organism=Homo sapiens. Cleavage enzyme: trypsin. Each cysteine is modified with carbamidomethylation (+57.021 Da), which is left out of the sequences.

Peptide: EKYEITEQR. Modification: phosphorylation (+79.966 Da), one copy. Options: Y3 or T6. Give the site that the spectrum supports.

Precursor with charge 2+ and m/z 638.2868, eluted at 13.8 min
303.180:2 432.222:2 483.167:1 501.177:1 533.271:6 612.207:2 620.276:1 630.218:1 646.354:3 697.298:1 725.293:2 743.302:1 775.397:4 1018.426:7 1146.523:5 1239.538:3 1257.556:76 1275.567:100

ion(s): y4 at 533.271, y5 at 646.354 and y6 at 775.397 | fits: Y3 | does not fit: T6. The site turns out to be Y3: EKY[Phospho]EITEQR.

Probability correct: 0.99
Fragment matches: 303.180: y2, 432.222: y3, 533.271: y4, 646.354: y5, 775.397: y6, 1018.426: y7, 1146.523: y8, 501.177: b3, 630.218: b4, 743.302: b5, 483.167: b3-18, 612.207: b4-18, 725.293: b5-18, 1275.567: prec